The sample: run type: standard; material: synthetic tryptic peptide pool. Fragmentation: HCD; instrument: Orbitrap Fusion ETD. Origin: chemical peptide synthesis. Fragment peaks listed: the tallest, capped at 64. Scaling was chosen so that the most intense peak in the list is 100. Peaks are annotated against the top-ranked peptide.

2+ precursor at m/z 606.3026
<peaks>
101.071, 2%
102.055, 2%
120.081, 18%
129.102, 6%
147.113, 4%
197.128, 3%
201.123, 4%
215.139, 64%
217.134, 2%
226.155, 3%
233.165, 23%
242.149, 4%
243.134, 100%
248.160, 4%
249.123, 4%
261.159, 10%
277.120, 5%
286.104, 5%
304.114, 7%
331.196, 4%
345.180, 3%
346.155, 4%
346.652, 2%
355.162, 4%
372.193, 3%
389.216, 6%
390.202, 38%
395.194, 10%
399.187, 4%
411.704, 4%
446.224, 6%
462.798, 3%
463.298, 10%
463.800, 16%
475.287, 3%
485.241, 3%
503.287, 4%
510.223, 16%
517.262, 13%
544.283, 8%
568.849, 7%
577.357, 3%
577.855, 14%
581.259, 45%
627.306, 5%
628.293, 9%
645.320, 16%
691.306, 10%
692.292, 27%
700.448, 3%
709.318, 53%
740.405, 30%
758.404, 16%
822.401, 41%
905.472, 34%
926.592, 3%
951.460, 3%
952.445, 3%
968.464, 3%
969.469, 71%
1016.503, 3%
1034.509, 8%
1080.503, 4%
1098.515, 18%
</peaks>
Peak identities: b2 (243.134) | y8 (969.469) | a2 (215.139) | y6 (709.318) | y5 (581.259) | y7 (822.401) | b3 (390.202) | y8-CH4SO (905.472) | y6-NH3 (692.292) | internal FL-CO (233.165) | F immonium (120.081) | y9 (1098.515) | y4 (510.223) | y7-CH4SO (758.404) | y6-CH4SO (645.320) | y5-CH4SO (517.262) | y3 (395.194) | internal FL (261.159) | y6-H2O (691.306) | y9-CH4SO (1034.509) | y4-CH4SO (446.224) | internal FLQ (389.216) | y1-H2O (129.102) | internal EF (277.120) | internal LQ (242.149) | y1 (147.113) | y6-H2O^2+ (346.155) | y2 (248.160) | y6^2+ (355.162) | internal EF-CO (249.123) | b4 (503.287) | y3-CH4SO (331.196) | y7^2+ (411.704) | y9-H2O (1080.503) | y8^2+ (485.241) | b3-H2O (372.193) | a4 (475.287) | y8-NH3 (952.445) | y8-H2O (951.460) | Q immonium (101.071) | E immonium (102.055) | y6-NH3^2+ (346.652)
Matches:
- IEFLQADM(+15.99)TK (very strong, 99%)
Molecular formula: C53H86N12O18S; Matched intensity: 83%; Bonds covered: 9 of 9; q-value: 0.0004; Neutral mass: 1210.591 Da; Specificity: one end was not made by the enzyme; Residues whose order the peaks leave open: none